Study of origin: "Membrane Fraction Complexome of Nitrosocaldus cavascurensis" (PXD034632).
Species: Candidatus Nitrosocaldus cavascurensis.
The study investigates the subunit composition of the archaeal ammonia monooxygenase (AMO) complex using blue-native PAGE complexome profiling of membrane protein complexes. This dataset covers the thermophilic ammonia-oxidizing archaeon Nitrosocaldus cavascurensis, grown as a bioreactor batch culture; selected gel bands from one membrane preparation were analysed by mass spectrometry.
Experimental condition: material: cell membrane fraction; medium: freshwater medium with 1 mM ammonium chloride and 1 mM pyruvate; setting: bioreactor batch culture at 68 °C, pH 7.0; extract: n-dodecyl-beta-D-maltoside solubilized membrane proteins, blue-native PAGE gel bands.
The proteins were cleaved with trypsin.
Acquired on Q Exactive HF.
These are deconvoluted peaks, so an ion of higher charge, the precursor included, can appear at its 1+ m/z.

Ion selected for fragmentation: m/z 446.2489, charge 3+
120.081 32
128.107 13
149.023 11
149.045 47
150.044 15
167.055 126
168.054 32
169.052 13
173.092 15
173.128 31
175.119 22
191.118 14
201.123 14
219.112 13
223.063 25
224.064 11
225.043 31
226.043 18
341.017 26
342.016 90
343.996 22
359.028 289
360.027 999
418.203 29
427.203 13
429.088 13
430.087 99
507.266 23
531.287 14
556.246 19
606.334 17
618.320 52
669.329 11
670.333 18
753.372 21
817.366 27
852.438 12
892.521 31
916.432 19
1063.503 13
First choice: ANHIAVLSLNER (90%)
Mods: none
Calculated mass: 1335.7259 Da
Precursor error: -0.8 ppm
Bonds covered: 6 of 11
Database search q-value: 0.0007
Protein: YNCE-like beta-propeller domain-containing protein (NCAV_0415, A0A2K5APS5)
Precursor neutral mass: 1335.725 Da
Fragment annotation:
| m/z | ion |
|---|---|
| 618.320 | y5 |
| 418.203 | y3 |
| 507.266 | b5 |
| 175.119 | y1 |
| 606.334 | b6 |
| 531.287 | y4 |